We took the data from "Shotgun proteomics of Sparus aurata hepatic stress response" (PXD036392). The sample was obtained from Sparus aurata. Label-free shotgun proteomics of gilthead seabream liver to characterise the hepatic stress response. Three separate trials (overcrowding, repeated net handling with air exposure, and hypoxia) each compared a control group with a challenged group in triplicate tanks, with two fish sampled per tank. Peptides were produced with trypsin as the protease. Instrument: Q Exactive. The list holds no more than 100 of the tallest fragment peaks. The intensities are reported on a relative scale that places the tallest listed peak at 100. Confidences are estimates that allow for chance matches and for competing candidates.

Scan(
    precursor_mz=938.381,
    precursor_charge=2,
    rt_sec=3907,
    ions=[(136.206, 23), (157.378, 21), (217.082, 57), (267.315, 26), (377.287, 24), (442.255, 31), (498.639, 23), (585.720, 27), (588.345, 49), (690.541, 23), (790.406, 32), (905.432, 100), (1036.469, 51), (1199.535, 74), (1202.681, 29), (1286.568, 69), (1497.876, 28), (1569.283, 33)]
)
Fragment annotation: y5 588.345 | y7 +SD 790.406 | y8 +D 905.432 | y9 +M 1036.469 | y10 +Y 1199.535 | y11 +S 1286.568 | b2 +SE 217.082
Interpretation: SEEDESYMDSDNIVSR
Confidence in the match: good
Monoisotopic mass: 1874.7476 Da
Cleavages seen: 7 of 15
From protein: Complement component c3a, duplicate 5 (LOC115591460, A0A671XMM3)
Protein positions: 735-750
Organism: Sparus aurata
Measured neutral mass: 1874.747 Da
Residues whose order the peaks leave open: S1-E2, E3-E5, S10-D11, N12-R16